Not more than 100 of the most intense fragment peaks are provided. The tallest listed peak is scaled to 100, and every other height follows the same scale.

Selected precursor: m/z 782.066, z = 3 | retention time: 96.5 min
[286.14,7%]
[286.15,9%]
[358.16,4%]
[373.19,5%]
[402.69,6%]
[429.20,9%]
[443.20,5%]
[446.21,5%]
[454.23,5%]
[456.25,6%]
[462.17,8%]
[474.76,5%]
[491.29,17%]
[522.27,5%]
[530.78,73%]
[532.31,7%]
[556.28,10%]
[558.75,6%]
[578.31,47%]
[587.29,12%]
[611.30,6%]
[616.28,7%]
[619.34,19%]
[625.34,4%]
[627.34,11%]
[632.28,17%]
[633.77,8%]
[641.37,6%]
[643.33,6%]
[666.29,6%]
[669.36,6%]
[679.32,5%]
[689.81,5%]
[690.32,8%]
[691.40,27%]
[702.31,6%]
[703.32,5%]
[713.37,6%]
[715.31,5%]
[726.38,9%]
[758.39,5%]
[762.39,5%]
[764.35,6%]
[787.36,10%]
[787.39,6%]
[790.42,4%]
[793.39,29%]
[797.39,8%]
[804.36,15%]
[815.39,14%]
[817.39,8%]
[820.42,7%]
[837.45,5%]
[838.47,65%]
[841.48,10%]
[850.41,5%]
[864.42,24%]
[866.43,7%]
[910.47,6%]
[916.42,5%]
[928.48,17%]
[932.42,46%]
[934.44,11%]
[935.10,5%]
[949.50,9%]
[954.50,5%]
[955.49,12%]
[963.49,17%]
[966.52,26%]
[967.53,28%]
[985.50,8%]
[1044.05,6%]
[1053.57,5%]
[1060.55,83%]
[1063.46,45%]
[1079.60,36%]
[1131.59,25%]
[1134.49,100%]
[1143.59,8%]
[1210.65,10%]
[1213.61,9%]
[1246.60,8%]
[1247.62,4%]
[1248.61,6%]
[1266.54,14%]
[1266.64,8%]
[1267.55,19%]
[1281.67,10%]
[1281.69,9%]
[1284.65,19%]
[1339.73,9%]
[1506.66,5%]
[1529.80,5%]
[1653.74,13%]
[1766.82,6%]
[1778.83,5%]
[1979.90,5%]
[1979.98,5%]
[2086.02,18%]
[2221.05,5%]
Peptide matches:
- STAPVMDLLGLDAPVAC[+71.0371]SIANSK - 99%
Modified residues: propionamide on C17; Molecular formula: C100H170N26O34S2; Theoretical neutral mass: 2343.1814 Da; Matched intensity: 32%; Cleavages seen: 14 of 22; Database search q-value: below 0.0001; Species: Homo sapiens; Precursor neutral mass: 2343.176 Da; Residues the ladder does not order: S1-V5, I19-K23
Fragment annotation: {"y(10)": 1060.55, "y(10)++": 530.78, "y(7)": 793.39, "y(11)": 1131.59, "y(8)": 864.42, "y(6)": 619.34, "b(13)": 1284.65, "b(9)": 928.48, "y(9)": 963.49, "b(8)": 815.39, "b(6)": 587.29, "b(12)": 1213.61, "b(13)-H2O": 1266.64, "b(8)-H2O": 797.39, "b(10)": 985.50, "y(12)": 1246.60, "y(5)": 532.31, "int(GLD)": 286.14, "int(PVMDLL)": 669.36, "b(9)-H2O": 910.47, "b(7)": 702.31, "b(5)": 456.25, "y(15)": 1529.80, "int(PVMD)": 443.20, "y(10)-NH3++": 522.27, "int(AC[+71.0371]SI)": 446.21}
Probably co-isolated: VAMQDATAQM[+15.9949]AMLQFISSGLSK/3 at m/z 782.05, with y(5) 491.29, y(6) 578.31, b(6) 616.28, y(7) 691.40, y(8) 838.47, b(9) 916.42, y(9) 966.52, b(10) 1063.46, b(11) 1134.49, y(11) 1210.65, y(12) 1281.69, b(15) 1653.74, b(16) 1766.82

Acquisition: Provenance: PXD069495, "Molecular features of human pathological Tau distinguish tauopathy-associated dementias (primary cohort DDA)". Sample organism: Homo sapiens. Conditions of this sample: material: cerebral cortex; clinical group: chronic traumatic encephalopathy; extract: sarkosyl-insoluble fraction. The proteins were cleaved with trypsin. Spectra were acquired on timsTOF Pro.